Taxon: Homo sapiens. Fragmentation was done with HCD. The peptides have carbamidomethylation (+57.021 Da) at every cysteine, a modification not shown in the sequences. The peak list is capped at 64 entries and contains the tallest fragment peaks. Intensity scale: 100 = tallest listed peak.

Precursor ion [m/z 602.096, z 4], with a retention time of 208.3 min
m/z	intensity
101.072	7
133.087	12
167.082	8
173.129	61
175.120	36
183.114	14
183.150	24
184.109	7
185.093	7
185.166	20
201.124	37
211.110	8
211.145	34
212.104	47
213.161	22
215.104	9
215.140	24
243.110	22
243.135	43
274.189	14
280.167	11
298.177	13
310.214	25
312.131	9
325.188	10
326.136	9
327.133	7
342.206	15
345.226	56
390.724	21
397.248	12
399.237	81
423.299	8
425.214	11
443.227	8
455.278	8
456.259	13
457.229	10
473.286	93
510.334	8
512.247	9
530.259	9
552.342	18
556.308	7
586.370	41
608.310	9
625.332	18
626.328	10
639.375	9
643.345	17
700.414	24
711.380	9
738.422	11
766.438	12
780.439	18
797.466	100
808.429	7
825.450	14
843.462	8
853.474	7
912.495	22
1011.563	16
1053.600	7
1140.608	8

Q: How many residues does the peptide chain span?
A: 22 residues long.

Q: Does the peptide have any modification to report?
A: No, none to report.

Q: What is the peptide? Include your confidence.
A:
  TVNQSLLSPLVLEVDPNIQAVR (firm)

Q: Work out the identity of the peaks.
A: y_1 = 175.120, y_2 = 274.189, y_3 = 345.226, y_4 = 473.286, y_5 = 586.370, y_6 = 700.414, y_7 = 797.466, y_7 2+ = 399.237, y_8 = 912.495, y_9 = 1011.563, y_10 = 1140.608, b_2 = 201.124, b_4 = 443.227, b_5 = 530.259, b_6 = 643.345, b_8 = 843.462, b_10 = 1053.600, y_4-H2O = 455.278, y_4-NH3 = 456.259, y_7-NH3 = 780.439, y_7-NH3 2+ = 390.724, b_2-H2O = 183.114, b_4-H2O = 425.214, b_5-H2O = 512.247, b_6-H2O = 625.332, b_7-H2O = 738.422, b_8-H2O = 825.450, a_2 = 173.129, int(SP-H2O) = 167.082, int(PL-CO) = 183.150, int(PN-CO) = 184.109, int(SP) = 185.093, int(LV-CO) = 185.166, int(PL) = 211.145, int(PN) = 212.104, int(LV) = 213.161, int(VD) = 215.104, int(LE-CO) = 215.140, int(NQ) = 243.110, int(LE) = 243.135, int(LSP-H2O) = 280.167, int(LSP) = 298.177, int(PLV) = 310.214, int(PNI) = 325.188, int(DPN) = 327.133, int(VLE) = 342.206, int(SPLV) = 397.248, int(PLVL) = 423.299, int(LEVD) = 457.229, int(PLVLE) = 552.342, imm Q = 101.072

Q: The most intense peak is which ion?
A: m/z 797.466: y_7, the last 7 residues (PNIQAVR), charge 1+.

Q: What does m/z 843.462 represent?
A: At m/z 843.462 the ion is b_8, which denotes the first 8 residues (TVNQSLLS), charge 1+.